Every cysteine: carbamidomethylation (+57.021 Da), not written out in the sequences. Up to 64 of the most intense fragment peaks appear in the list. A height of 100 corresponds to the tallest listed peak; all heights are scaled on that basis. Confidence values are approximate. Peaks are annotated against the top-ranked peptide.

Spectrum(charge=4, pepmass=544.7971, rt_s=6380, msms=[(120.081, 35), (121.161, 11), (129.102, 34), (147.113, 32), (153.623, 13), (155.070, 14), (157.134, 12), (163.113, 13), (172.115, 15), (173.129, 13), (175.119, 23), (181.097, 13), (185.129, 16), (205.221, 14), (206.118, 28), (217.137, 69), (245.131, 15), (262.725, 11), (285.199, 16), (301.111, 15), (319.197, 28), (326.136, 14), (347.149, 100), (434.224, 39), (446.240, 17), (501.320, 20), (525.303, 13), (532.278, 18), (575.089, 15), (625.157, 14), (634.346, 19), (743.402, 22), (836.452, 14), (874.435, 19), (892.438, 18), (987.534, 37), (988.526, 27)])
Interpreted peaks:
- y1, 147.113
- y3, 319.197
- y4, 434.224
- y6, 634.346
- y10, 892.438
- b2, 245.131
- b9, 987.534
- y1-H2O, 129.102
- a2, 217.137
- Imm-F, 120.081
Shortlist:
1. MIAFKPDALIALGGGSSIDATK - strong, 90%
Modifications: none; Error: -0.8 ppm; Intensity explained: 38%

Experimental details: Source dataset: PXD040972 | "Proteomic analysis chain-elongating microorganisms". The sample: organism: Clostridium kluyveri-dominated enrichment culture; material: cell pellet; medium: mineral medium. The protein sample was treated with trypsin for digestion. Acquired on Q Exactive with HCD.